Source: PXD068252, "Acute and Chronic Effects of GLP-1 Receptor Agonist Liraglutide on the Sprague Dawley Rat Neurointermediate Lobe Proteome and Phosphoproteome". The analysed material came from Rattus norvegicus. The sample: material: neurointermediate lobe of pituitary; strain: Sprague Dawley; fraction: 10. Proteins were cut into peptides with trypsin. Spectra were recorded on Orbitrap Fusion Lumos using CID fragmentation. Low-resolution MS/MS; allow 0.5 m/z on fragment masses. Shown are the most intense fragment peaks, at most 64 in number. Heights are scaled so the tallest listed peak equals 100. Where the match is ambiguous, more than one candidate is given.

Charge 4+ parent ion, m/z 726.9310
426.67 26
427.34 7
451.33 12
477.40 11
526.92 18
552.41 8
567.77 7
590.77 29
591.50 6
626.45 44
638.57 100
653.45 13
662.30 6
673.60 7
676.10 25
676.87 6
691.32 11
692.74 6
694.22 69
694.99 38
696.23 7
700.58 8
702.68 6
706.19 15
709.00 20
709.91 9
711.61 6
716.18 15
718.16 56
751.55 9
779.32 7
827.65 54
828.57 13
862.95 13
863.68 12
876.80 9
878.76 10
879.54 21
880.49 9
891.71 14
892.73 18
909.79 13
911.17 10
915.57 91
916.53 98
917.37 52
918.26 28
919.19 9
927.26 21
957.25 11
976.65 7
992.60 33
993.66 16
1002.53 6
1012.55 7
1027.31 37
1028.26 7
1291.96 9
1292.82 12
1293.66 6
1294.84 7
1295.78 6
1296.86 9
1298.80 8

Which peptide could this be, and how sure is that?
[+304.2071]-K[+304.2071]DTVQAPPVRPDLPETTK[+304.2071]
Match confidence: 0.99
Lower-ranked matches: none close

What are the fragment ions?
y1 at 451.33, y2 at 552.41, y3 at 653.45, y5 at 879.54, y6 at 992.60, y12^2 at 827.65, y13^2 at 862.95, y14^2 at 927.26, y15^2 at 976.65, y16^2 at 1027.31, b3^2 at 477.40, b4^2 at 526.92, b5^2 at 590.77, b6^2 at 626.45, b12^2 at 957.25, b12^3 at 638.57, b15^3 at 751.55, y5 iso1 at 880.49, y6 iso1 at 993.66

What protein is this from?
Formin 2 (Fmn2, A0A8I6AUE2), residues 251 to 268 (not unique: other genes encoding it, 1).

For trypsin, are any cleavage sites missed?
1 (after K1).